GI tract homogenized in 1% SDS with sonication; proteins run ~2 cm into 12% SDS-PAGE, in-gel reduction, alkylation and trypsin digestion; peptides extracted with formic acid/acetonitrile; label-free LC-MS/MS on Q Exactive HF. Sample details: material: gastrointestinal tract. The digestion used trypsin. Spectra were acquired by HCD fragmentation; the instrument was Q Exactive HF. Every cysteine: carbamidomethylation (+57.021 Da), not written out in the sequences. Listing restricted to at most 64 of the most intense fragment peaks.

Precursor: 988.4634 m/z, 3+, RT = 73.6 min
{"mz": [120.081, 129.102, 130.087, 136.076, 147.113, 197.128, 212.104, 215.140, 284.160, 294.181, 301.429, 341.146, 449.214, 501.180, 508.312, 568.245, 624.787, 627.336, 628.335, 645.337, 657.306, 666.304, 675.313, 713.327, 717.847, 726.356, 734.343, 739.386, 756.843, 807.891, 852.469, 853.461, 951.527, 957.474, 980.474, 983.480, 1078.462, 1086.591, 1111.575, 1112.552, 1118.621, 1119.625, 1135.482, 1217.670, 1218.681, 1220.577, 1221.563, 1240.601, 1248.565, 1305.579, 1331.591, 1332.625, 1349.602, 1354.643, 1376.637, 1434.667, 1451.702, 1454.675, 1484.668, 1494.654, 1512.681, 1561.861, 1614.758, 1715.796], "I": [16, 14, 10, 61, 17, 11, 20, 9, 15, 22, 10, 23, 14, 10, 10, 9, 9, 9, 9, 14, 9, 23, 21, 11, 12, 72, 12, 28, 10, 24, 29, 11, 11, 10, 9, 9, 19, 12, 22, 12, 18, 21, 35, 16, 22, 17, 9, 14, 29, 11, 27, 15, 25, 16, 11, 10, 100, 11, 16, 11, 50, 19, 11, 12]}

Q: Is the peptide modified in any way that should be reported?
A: Modifications to report: none.

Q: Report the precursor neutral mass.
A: Taking the proton mass 1.00728 off the m/z and then multiplying by 3 gives 2962.368 Da.

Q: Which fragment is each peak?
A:
- y(1) +K, 147.11
- y(2) +F, 294.18
- y(4) +TI, 508.31
- y(6) +CA, 739.39
- y(7) +L, 852.47
- y(8) +V, 951.53
- y(9) +C, 1111.58
- y(10) +E, 1240.60
- y(11) +N, 1354.64
- y(12) +P, 1451.70
- y(12)^2, 726.36
- y(13) +Y, 1614.76
- y(13)^2, 807.89
- y(14) +T, 1715.80
- b(3) +EYR, 449.21
- b(5) +PV, 645.34
- b(9), 1078.46
- b(10) +G, 1135.48
- b(10)^2, 568.25
- b(11) +I, 1248.57
- b(11)^2, 624.79
- b(12) +T, 1349.60
- b(12)^2, 675.31
- b(13) +Y, 1512.68
- b(13)^2, 756.84
- y(1)-H2O, 129.10
- y(1)-NH3, 130.09
- y(12)-NH3, 1434.67
- y(12)-NH3^2, 717.85
- b(12)-H2O, 1331.59
- b(12)-H2O^2, 666.30
- b(13)-H2O, 1494.65
- a(11), 1220.58
- internal-PV, 197.13
- internal-PN, 212.10
- internal-IT, 215.14
- internal-PNE, 341.15
- internal-PNEC, 501.18
- internal-PNECVL, 713.33
- immonium F, 120.08
- immonium Y, 136.08

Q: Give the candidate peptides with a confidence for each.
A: EYRPVCGTDGITYPNECVLCATIFK
Reliability: high
Alternatives: none

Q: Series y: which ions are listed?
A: y1, y2, y4, y6, y7, y8, y9, y10, y11, y12, y13 and y14.

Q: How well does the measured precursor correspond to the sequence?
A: From the calculated m/z, 988.4627, an error of +0.7 ppm follows.

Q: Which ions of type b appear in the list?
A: b3, b5, b9, b10, b11, b12 and b13.

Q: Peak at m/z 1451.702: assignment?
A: For m/z 1451.702, the assignment is y(12): the last 12 residues (PNECVLCATIFK), charge 1+.